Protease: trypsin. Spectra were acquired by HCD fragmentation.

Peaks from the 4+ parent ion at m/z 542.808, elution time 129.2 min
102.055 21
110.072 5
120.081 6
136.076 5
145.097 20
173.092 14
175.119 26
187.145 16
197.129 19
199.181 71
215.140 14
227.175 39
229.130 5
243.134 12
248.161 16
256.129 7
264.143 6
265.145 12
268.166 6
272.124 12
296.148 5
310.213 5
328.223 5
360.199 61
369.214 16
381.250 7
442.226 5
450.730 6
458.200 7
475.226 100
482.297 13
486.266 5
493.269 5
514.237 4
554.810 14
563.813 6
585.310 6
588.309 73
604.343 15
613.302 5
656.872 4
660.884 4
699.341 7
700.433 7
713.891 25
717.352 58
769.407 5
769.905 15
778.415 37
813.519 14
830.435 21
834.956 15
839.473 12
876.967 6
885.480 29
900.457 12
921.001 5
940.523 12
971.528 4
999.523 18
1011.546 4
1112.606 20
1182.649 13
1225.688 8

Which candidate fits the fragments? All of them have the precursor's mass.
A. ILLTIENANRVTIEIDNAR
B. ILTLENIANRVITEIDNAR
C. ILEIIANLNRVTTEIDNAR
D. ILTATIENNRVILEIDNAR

D
b and y ion matches: 8 for A, 9 for B, 7 for C and 17 for D.

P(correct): 0.99
Peak identities:
- immonium E, 102.055
- int TA-28, 145.097
- int TA, 173.092
- y1, 175.119
- int LT-28, 187.145
- int LT-18, 197.129
- a2, 199.181
- int LT, 215.140
- b2, 227.175
- y2-17, 229.130
- int IE, 243.134
- b3-18, 310.213
- b3, 328.223
- y3, 360.199
- b4-18, 381.250
- y4-17, 458.200
- y4, 475.226
- b5-18, 482.297
- y17^4, 486.266
- int ENNR, 514.237
- b10-18^2, 554.810
- b10^2, 563.813
- y5, 588.309
- b11-18^2, 604.343
- y11^2, 656.872
- b12-18^2, 660.884
- y6-18, 699.341
- y12^2, 713.891
- y6, 717.352
- y13-18^2, 769.407
- y13-17^2, 769.905
- y13^2, 778.415
- y7, 830.435
- y14^2, 834.956
- y15-17^2, 876.967
- y15^2, 885.480
- y16^2, 921.001
- y17^2, 971.528
- b11, 1225.688